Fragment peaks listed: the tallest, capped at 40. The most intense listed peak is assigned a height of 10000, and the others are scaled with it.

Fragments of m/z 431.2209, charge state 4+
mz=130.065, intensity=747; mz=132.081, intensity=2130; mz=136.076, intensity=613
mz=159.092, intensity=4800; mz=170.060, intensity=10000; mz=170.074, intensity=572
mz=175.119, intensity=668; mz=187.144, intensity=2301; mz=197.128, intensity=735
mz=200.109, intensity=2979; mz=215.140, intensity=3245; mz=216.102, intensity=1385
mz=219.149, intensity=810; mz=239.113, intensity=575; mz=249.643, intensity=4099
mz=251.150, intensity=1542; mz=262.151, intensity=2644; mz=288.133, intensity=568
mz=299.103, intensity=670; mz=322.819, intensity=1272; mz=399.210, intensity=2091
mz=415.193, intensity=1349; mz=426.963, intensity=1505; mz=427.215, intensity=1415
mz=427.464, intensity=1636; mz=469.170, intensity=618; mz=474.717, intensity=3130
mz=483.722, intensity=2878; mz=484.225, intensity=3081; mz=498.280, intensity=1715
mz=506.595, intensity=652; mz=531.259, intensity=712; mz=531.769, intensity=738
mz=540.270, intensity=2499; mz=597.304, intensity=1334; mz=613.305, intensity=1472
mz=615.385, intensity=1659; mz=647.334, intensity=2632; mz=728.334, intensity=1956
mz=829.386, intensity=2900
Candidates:
- WELTILHTN(+0.98)DVHSR: 99%
Formula: C76H116N22O24
Calculated mass: 1720.8533 Da
Error: +0.7 ppm
Bonds covered: 10 of 13
Order not fixed by the main ion series: W1-L3, T4-I5
Annotation:
mz,ion
159.092,W immonium
175.119,y1
187.144,int. LT-CO
197.128,int. LT-H2O
200.109,y3^2
215.140,int. LT
239.113,int. HT
249.643,y4^2
251.150,int. LH
262.151,y2
288.133,a2
322.819,y8^3
399.210,y3
415.193,y7^2
426.963,precursor-NH3^4
427.215,precursor-NH3^4 13C
427.464,precursor-NH3^4 13C2
469.170,int. HTN(+0.98)D
474.717,y8-H2O^2
483.722,y8^2
484.225,y8^2 13C
498.280,y4
531.259,y9-H2O^2
540.270,y9^2
613.305,y5
647.334,y11^2
728.334,y6
829.386,y7

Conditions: Organism of origin: Homo sapiens. Experimental condition: strain: OVCAR5; material: exosomes from cell culture; health: epithelial ovarian cancer; method: Q Exactive LC-MS/MS. The experiment used HCD for fragmentation.